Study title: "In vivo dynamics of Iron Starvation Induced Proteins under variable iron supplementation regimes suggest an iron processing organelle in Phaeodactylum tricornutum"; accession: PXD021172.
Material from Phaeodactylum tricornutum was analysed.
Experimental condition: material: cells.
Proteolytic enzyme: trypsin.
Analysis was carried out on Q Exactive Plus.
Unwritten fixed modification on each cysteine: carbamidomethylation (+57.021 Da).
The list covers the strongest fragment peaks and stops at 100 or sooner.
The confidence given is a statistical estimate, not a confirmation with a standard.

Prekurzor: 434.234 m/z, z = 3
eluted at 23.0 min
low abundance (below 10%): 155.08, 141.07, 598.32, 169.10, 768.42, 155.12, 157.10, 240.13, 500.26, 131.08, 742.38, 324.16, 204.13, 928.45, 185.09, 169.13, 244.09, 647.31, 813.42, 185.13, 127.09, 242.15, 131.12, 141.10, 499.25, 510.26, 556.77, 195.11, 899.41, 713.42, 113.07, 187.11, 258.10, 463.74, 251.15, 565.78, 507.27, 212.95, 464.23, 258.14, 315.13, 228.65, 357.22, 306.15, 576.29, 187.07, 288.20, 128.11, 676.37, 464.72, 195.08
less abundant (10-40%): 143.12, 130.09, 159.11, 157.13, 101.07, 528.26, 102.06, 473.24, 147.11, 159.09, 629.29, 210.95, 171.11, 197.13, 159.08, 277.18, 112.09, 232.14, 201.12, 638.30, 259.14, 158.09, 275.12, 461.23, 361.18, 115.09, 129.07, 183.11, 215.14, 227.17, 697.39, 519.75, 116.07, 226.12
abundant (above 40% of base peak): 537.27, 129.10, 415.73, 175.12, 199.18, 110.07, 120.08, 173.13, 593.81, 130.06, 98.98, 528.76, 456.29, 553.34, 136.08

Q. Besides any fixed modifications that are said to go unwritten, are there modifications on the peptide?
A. None.

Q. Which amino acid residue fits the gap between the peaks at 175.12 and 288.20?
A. Gap: 113.08 | Match: leucine or isoleucine (L/I) | Residue mass: 113.08

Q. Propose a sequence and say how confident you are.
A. SVHHWTPPALR - 0.99

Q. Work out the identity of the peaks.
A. 110.07 is H immonium; 112.09 is R-NH3 immonium; 158.09 is y(1)-NH3; 159.09 is W immonium; 159.11 is a(2); 169.10 is b(2)-H2O; 175.12 is y(1); 187.11 is b(2); 228.65 is y(4)^2; 277.18 is y(5)^2; 288.20 is y(2); 306.15 is b(3)-H2O; 324.16 is b(3); 456.29 is y(4); 461.23 is b(4); 553.34 is y(5); 629.29 is b(5)-H2O

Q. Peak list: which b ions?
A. b2, b3 and b4.

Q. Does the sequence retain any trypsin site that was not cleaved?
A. Missed cleavages: none.

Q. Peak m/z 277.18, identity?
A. Ion y(5)^2 is the peak at m/z 277.18: the last 5 residues (PPALR), charge 2+.